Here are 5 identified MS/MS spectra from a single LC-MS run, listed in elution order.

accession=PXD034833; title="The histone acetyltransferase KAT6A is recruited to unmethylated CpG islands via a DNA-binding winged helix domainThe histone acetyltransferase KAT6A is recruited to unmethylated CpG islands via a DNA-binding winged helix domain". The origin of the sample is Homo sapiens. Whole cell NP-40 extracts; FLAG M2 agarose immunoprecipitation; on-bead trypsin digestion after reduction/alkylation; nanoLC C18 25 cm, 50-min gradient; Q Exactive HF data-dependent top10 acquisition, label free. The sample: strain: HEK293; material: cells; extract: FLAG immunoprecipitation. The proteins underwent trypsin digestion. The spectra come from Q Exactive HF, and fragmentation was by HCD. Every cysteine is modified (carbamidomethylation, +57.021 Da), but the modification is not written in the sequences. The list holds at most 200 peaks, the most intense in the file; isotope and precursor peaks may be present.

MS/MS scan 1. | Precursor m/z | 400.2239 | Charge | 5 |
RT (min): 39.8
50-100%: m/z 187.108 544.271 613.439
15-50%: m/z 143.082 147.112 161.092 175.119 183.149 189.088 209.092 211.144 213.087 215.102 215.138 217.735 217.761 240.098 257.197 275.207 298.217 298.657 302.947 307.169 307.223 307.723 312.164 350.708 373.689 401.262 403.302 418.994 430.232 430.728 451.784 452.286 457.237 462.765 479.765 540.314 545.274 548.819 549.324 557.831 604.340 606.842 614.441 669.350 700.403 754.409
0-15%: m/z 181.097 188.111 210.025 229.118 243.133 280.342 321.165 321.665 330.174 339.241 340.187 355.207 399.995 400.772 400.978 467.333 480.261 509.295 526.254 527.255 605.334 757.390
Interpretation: DVKNSPLEPDTSTPLKKK
Est. probability: 0.99
Modifications: none
Peak identities: 187.108: a2, 613.439: y5, 544.271: b5, 548.819: y10-H2O 2+, 451.784: y8 2+, 307.223: y5 2+, 147.112: y1, 452.286: y8 2+ isotope, 754.409: b7, 614.441: y5 isotope, 215.102: b2, 307.723: y5 2+ isotope, 312.164: b6-H2O 2+, 557.831: y10 2+, 275.207: y2, 549.324: y10-H2O 2+ isotope, 545.274: b5 isotope, 257.197: y2-H2O, 403.302: y3, 457.237: b4, 509.295: y9 2+, 340.187: internal-PLE, 467.333: internal-PLKK, 330.174: internal-KNS, 321.165: b6 2+, 188.111: a2 isotope, 526.254: b5-H2O

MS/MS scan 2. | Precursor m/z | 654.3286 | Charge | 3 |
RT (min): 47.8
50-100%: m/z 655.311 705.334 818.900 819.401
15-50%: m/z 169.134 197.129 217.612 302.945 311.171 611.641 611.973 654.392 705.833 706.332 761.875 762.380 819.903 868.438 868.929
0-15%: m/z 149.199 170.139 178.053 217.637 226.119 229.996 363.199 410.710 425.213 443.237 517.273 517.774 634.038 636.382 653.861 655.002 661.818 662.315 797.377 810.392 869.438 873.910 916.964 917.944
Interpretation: GAPVNISSSDLTGRQDTSR
Est. probability: 0.99
Modifications: none
Peak identities: 818.900: y15 2+, 819.401: y15 2+ isotope, 705.334: y13 2+, 169.134: internal-PV-CO, 705.833: y13 2+ isotope, 819.903: y15 2+ 2nd isotope, 762.380: y6, 868.438: y16 2+, 611.973: y17 3+ isotope, 761.875: y14 2+, 197.129: internal-PV, 706.332: y13 2+ 2nd isotope, 611.641: y17 3+, 311.171: internal-PVN, 661.818: y12 2+, 363.199: y3, 517.273: y9 2+, 443.237: internal-TGRQ, 226.119: b3, 916.964: y17 2+, 517.774: y9 2+ isotope, 170.139: internal-PV-CO isotope, 662.315: y12 2+ isotope, 810.392: y15-NH3 2+

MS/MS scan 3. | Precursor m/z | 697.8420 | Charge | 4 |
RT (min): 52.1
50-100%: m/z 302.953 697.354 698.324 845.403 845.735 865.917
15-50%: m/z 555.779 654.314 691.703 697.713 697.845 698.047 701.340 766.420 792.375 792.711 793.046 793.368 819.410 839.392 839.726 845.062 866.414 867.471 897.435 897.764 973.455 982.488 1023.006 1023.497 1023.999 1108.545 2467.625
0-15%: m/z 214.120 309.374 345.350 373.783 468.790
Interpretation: VGVGTCGIADKPMTQYQDTSKYNVR
Est. probability: 0.90
Modifications: only the fixed ones
Peak identities: 865.917: y14 2+, 845.403: y22 3+ isotope, 845.735: y22 3+ 2nd isotope, 792.711: y20 3+ isotope, 866.414: y14 2+ isotope, 845.062: y22 3+, 1023.006: y17 2+, 982.488: y8, 867.471: y7, 793.046: y20 3+ 2nd isotope, 766.420: y6, 701.340: y11 2+, 792.375: y20 3+, 555.779: y9 2+, 214.120: internal-GVG

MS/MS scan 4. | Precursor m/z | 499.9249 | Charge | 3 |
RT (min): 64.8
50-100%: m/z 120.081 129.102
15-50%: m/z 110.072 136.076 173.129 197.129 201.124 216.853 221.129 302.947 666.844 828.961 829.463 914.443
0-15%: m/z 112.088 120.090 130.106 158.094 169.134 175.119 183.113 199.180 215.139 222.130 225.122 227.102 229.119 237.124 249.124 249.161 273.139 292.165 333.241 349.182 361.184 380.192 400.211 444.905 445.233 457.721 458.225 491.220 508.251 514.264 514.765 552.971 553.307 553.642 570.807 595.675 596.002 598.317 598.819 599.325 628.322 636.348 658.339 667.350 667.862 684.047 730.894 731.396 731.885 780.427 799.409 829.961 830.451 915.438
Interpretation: ELDLIDYKFGER
Est. probability: 0.99
Modifications: none
Peak identities: 120.081: immonium F, 136.076: immonium Y, 914.443: y7, 508.251: y4, 215.139: a2, 457.721: y7 2+, 628.322: y10 2+, 400.211: y6 2+, 175.119: y1, 514.264: y8 2+, 361.184: y3, 636.348: y5, 225.122: b2-H2O, 799.409: y6, 514.765: y8 2+ isotope, 458.225: y7 2+ isotope, 491.220: y4-NH3, 570.807: y9 2+, 158.094: y1-NH3, 112.088: immonium R-NH3

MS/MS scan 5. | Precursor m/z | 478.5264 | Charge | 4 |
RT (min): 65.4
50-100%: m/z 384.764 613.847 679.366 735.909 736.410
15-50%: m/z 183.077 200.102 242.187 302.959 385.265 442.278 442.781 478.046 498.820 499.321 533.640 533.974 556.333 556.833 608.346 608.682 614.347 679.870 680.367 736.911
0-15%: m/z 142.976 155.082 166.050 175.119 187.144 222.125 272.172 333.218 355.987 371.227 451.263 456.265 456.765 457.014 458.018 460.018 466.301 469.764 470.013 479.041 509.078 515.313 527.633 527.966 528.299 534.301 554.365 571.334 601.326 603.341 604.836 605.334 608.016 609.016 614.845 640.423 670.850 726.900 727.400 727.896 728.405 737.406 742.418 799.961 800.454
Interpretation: AQLKLMDDLDKVLRPR
Est. probability: 0.99
Modifications: none
Peak identities: 735.909: y12 2+, 736.410: y12 2+ isotope, 679.366: y11 2+, 613.847: y10 2+, 384.764: y6 2+, 556.333: y9 2+, 498.820: y8 2+, 679.870: y11 2+ isotope, 442.278: y7 2+, 533.640: y13 3+, 556.833: y9 2+ isotope, 614.347: y10 2+ isotope, 200.102: b2, 183.077: b2-NH3, 736.911: y12 2+ 2nd isotope, 533.974: y13 3+ isotope, 499.321: y8 2+ isotope, 385.265: y6 2+ isotope, 242.187: internal-LK, 442.781: y7 2+ isotope, 680.367: y11 2+ 2nd isotope, 272.172: y2, 571.334: y14 3+, 670.850: y11-NH3 2+, 614.845: y10 2+ 2nd isotope, 175.119: y1, 554.365: b5, 727.400: y12-NH3 2+, 727.896: y12-NH3 2+ isotope, 371.227: y9 3+, 799.961: y13 2+, 640.423: y5, 726.900: y12-H2O 2+, 604.836: y10-H2O 2+, 742.418: b13 2+, 605.334: y10-H2O 2+ isotope, 737.406: y12 2+ 3rd isotope